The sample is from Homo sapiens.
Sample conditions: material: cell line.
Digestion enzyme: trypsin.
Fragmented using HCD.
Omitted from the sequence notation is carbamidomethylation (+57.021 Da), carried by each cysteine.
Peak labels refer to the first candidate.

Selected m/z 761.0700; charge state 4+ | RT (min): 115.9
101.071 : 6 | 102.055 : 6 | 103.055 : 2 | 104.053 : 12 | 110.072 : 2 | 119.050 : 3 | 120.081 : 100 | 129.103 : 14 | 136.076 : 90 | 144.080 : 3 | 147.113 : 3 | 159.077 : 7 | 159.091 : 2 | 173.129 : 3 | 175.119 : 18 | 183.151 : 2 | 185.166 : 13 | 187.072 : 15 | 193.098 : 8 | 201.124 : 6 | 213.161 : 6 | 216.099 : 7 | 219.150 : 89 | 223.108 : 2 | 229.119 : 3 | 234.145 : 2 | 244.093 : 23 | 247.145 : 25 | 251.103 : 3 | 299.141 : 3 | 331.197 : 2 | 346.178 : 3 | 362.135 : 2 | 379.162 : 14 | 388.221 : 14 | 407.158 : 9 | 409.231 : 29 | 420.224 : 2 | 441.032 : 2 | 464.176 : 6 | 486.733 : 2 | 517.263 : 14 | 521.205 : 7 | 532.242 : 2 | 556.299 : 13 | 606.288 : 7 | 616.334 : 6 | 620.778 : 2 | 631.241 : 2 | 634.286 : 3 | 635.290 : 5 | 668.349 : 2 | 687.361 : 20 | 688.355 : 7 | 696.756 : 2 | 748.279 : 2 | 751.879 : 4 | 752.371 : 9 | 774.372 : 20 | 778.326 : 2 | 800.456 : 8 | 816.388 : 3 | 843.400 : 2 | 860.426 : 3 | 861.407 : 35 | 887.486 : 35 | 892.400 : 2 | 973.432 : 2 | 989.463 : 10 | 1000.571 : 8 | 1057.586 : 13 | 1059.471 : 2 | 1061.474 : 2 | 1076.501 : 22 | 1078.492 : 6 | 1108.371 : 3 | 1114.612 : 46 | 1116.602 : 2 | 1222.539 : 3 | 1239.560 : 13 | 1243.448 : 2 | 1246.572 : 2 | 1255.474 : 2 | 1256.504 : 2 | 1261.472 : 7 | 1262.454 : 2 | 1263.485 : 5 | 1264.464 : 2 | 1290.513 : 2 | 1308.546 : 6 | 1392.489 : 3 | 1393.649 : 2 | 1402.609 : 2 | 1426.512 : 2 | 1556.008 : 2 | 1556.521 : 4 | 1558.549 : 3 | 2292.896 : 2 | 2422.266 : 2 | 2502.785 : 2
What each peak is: 175.12 is y1, 409.23 is y3, 556.30 is y4, 774.37 is y6, 861.41 is y7, 989.46 is y8, 1076.50 is y9, 1239.56 is y10, 247.15 is b2, 843.40 is y7-H2O, 1059.47 is y9-NH3, 1222.54 is y10-NH3, 219.15 is a2, 159.08 is int(EG-CO), 187.07 is int(EG), 201.12 is int(VE-CO), 216.10 is int(SQ), 223.11 is int(YS-CO), 229.12 is int(VE), 244.09 is int(EN), 251.10 is int(YS), 379.16 is int(YSQ), 101.07 is Imm-Q, 102.06 is Imm-E, 104.05 is Imm-M, 110.07 is Imm-H, 120.08 is Imm-F, 136.08 is Imm-Y
Match: FVEGVDSDYHDENMYYSQSSMFPHR selected as M+1 (probable, 85%)
Modifications: none
Calculated mass: 3039.2440 Da
Intensity explained: 60%
Protein: CCR4-NOT transcription complex subunit 2 (CNOT2, Q9NZN8)
Position in protein: 29-53